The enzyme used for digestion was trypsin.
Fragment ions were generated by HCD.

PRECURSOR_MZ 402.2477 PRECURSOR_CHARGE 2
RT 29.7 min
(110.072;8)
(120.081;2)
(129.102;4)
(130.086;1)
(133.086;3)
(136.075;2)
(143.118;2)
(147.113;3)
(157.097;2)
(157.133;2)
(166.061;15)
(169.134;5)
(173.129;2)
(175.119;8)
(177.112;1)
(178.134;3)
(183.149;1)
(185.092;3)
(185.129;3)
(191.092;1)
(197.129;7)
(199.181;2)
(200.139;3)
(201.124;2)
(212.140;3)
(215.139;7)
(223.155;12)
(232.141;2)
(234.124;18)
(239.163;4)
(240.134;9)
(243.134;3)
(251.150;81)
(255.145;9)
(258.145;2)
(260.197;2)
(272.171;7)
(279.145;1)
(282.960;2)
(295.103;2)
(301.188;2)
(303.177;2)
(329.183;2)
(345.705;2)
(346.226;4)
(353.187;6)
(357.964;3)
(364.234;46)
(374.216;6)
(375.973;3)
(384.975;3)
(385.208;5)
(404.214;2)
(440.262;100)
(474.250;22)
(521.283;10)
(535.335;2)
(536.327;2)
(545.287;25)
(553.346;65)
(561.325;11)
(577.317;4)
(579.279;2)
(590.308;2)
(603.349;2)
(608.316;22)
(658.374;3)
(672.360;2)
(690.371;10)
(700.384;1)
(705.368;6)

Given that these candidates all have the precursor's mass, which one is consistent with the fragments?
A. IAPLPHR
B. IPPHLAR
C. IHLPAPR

Answer: C
b and y ion matches: 3 for A, 2 for B and 7 for C.

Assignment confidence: 98%
Annotation:
* 110.072 = immonium H
* 175.119 = y_1
* 223.155 = a_2
* 251.150 = b_2
* 255.145 = y_2-NH3
* 272.171 = y_2
* 345.705 = y_6(2+)
* 346.226 = b_3-H2O
* 364.234 = b_3
* 440.262 = y_4
* 553.346 = y_5